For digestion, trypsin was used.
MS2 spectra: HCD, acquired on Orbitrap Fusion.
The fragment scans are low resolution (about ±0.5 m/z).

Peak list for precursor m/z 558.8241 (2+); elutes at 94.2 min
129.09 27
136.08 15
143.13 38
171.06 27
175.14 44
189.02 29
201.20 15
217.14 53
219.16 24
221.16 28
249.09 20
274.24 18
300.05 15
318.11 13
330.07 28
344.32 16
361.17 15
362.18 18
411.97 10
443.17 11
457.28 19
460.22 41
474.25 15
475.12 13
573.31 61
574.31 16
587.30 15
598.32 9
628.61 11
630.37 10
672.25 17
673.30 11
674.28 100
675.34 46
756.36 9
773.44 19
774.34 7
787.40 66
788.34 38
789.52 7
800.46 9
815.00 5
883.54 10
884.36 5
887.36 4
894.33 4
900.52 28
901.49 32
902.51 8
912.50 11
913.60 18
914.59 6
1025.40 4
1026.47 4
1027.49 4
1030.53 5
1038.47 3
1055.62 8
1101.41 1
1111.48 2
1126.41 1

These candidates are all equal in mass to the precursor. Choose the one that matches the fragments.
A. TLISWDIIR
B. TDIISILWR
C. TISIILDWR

Answer: B
b and y ions with a match: 3 for A, 11 for B and 5 for C.

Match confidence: confident
Interpreted peaks:
175.14 y1+
189.02 a2+
217.14 b2+
330.07 b3+
361.17 y2+
443.17 b4+
457.28 y3-NH3+
474.25 y3+
587.30 y4+
674.28 y5+
675.34 y5+ iso1
756.36 b7+
787.40 y6+
788.34 y6+ iso1
883.54 y7-NH3+
884.36 y7-NH3+ iso1
900.52 y7+